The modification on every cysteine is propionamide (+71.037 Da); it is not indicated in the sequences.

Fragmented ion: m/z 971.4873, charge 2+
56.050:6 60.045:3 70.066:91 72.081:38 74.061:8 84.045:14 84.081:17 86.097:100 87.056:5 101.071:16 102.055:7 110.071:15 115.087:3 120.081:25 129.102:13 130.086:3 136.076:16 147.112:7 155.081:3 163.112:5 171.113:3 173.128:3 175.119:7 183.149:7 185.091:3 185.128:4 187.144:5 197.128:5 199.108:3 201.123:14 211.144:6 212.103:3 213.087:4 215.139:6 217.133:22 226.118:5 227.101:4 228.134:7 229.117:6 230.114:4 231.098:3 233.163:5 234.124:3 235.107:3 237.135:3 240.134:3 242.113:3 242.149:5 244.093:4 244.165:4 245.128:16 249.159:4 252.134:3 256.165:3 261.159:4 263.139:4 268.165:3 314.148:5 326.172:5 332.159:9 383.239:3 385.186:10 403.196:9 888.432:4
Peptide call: DIPFSAIYFPCYAHVK (confidence 90%)
Modified residues: only the fixed ones
Elemental formula: C94H132N20O23S
Calculated mass: 1940.9495 Da
Mass error: +5.4 ppm
Intensity explained: 70%
Bonds covered: 5 of 15
Source protein: Electrogenic aspartate/glutamate antiporter SLC25A13, mitochondrial (SLC25A13, Q9UJS0)
Organism: Homo sapiens
Order taken from the database: D1-I2, F4-F9, P10-A13, H14-V15
Marked peaks:
ion	m/z
immonium L/I	86.097
immonium P	70.066
immonium V	72.081
immonium F	120.081
internal PF-CO	217.133
immonium K-NH3	84.081
immonium Y	136.076
internal PF	245.128
immonium H	110.071
a2	201.123
y1-H2O	129.102
internal PFSA	403.196
internal PFS	332.159
y1	147.112
internal IP-CO	183.149
internal IP	211.144
b2	229.117
b3	326.172
internal PFS-H2O	314.148
internal AI	185.128
y7	888.432
y3	383.239
immonium S	60.045
y1-NH3	130.086
internal FS	235.107
internal HV	237.135

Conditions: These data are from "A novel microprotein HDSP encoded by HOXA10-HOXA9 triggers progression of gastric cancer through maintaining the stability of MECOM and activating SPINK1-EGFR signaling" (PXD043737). The biological material was derived from Homo sapiens. Enzymatic digestion was performed using trypsin. Spectra from Q Exactive HF, fragmentation method HCD.